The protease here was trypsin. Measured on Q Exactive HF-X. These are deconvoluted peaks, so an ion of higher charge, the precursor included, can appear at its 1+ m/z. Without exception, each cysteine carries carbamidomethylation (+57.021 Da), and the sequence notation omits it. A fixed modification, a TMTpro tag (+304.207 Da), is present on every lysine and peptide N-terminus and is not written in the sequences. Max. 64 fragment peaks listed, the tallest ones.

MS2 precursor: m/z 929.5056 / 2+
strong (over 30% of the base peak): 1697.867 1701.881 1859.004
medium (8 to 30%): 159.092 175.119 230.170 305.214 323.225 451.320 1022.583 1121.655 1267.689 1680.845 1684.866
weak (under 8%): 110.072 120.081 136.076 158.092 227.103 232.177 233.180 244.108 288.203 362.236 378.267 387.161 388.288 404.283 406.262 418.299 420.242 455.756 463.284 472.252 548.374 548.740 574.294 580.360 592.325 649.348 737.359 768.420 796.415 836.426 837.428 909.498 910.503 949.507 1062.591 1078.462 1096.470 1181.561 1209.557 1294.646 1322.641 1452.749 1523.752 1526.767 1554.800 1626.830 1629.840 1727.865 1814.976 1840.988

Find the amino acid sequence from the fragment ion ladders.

The precursor at m/z 929.5056 with charge 2+ has a neutral mass of 1856.997 Da.

Reading from the C-terminal end, the y series starts at water plus a proton (19.018):
y1 175.119: +156.101 = R
y(n) 574.294: +399.175 = residues left unassigned
y(n) 737.359: +163.065 = Y
y(n) 836.426: +99.067 = V
y(n) 949.507: +113.081 = L/I
y(n) 1062.591: +113.084 = L/I
y(n) 1452.749: +390.158 = residues left unassigned
Difference between MH+ and the last y ion: 405.25 = T with the terminal +304.21

b series (read from the N-terminus; start 1.007, a proton):
b1 406.262: +405.255 = T with the terminal +304.21
b2 463.284: +57.022 = G
b3 592.325: +129.041 = E
b4 649.348: +57.023 = G
b5 796.415: +147.067 = F
b6 909.498: +113.083 = L/I
b7 1022.583: +113.085 = L/I
b8 1121.655: +99.072 = V

These steps get as far as TGEGFLLVY<gap 399.175>R, leaving the gaps open. Mass does not tell L from I, so L stands for either.

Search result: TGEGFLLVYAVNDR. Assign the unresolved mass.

AVND weighs 399.175, for the gap of 399.175.
The peptide's calculated mass is 1856.996 Da.

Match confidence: 99%
Fragment annotation:
120.08 imm(F)
136.08 imm(Y)
158.09 y1-NH3+
175.12 y1+
305.21 cleaved tag
378.27 a1+
387.16 y3-NH3+
406.26 b1+
463.28 b2+
574.29 y5+
592.33 b3+
649.35 b4+
737.36 y6+
768.42 a5+
796.42 b5+
836.43 y7+
909.50 b6+
949.51 y8+
1022.58 b7+
1062.59 y9+
1121.66 b8+
1452.75 y13+